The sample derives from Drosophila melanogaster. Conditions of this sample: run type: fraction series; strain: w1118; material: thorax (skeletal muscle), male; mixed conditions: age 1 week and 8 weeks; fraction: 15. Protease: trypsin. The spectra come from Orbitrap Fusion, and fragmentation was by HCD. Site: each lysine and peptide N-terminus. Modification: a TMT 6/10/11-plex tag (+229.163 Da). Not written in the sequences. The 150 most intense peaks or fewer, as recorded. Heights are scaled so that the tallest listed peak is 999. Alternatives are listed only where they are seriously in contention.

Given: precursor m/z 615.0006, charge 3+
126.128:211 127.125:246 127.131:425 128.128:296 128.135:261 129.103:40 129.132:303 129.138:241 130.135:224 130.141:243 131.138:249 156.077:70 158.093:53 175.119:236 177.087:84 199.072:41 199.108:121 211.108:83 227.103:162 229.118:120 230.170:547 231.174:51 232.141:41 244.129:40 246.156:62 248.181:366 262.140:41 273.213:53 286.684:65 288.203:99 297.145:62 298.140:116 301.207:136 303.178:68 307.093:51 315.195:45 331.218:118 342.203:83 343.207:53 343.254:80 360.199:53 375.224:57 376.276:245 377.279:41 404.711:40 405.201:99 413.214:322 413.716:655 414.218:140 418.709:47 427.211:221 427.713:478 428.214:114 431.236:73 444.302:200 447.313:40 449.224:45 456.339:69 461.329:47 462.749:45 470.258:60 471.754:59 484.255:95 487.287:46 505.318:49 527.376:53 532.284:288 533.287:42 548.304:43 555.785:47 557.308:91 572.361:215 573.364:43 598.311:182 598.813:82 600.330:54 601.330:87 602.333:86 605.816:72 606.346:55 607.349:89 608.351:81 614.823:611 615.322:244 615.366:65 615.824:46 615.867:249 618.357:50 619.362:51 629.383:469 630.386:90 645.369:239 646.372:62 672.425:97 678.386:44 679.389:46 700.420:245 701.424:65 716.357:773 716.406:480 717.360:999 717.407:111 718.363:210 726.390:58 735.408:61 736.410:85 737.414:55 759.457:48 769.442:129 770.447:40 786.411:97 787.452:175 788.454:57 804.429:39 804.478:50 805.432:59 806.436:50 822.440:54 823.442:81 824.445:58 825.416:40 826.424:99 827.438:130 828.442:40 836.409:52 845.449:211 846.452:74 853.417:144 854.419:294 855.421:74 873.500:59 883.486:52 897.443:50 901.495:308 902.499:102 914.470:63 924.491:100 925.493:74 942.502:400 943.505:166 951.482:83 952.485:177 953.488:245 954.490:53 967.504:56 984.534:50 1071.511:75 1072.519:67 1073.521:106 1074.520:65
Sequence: TLQGASNPEALTQAGR (very strong, 99%)
Molecular formula: C74[13C]4H132N23[15N]O27; Share of listed intensity explained: 43%; Precursor neutral mass: 1841.980 Da; Order not shown by the fragments: none
Explained peaks: y(1) = 175.119 | y(2) = 232.141 | y(3) = 303.178 | y(4) = 431.236 | y(5) = 532.284 | y(6) = 645.369 | y(7) = 716.406 | y(8) = 845.449 | y(9) = 942.502 | y(9)(2+) = 471.754 | b(1) = 331.218 | b(2) = 444.302 | b(3) = 572.361 | b(4) = 629.383 | b(5) = 700.420 | b(6) = 787.452 | b(7) = 901.495 | y(1)-NH3 = 158.093 | y(8)-H2O = 827.438 | y(9)-H2O = 924.491 | y(9)-H2O(2+) = 462.749 | b(6)-H2O = 769.442 | b(7)-H2O = 883.486 | a(5) = 672.425 | a(6) = 759.457 | a(7) = 873.500 | int. PEA = 298.140 | cleaved tag = 230.170 | tag reporter = 126.128 | tag reporter = 127.125 | tag reporter = 127.131 | tag reporter = 128.128 | tag reporter = 128.135 | tag reporter = 129.132 | tag reporter = 129.138 | tag reporter = 130.135 | tag reporter = 130.141 | tag reporter = 131.138 | cleaved tag isotope = 231.174 | y(5) isotope = 533.287 | b(3) isotope = 573.364 | b(4) isotope = 630.386 | y(6) isotope = 646.372 | b(5) isotope = 701.424 | y(7) isotope = 717.407 | b(6)-H2O isotope = 770.447 | b(6) isotope = 788.454 | y(8)-H2O isotope = 828.442 | y(8) isotope = 846.452 | b(7) isotope = 902.499 | y(9)-H2O isotope = 925.493 | y(9) isotope = 943.505